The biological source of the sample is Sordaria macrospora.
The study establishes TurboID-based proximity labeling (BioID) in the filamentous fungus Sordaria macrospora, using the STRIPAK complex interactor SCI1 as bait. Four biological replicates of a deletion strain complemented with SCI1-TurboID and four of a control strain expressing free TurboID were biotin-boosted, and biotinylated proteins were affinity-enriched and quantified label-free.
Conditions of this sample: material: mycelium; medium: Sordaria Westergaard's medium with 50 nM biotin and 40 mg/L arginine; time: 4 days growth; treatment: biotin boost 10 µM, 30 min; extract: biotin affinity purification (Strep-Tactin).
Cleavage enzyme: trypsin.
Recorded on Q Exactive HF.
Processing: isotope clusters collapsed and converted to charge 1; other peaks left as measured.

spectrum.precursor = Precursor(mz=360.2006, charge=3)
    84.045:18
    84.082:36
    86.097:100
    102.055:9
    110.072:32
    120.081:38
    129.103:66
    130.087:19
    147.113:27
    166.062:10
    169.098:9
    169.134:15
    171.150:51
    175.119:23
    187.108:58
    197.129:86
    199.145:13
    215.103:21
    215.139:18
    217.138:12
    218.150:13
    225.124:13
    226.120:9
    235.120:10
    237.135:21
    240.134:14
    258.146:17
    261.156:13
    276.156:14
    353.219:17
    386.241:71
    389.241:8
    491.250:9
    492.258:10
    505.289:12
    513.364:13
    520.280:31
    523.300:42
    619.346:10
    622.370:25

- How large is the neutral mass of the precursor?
  1077.580 Da, calculated as (m/z − 1.00728) × 3.

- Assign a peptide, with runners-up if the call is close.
  ELDVVHPAAK, 0.99

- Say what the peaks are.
  147.113 y1 | 218.150 y2 | 386.241 y4 | 523.300 y5 | 622.370 y6 | 129.103 y1-H2O | 130.087 y1-NH3 | 225.124 b2-H2O | 102.055 a1 | 215.139 a2 | 240.134 int PAA | 84.045 imm. E-H2O | 84.082 imm. K-NH3 | 86.097 imm. L/I | 110.072 imm. H

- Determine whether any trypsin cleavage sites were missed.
  None were missed.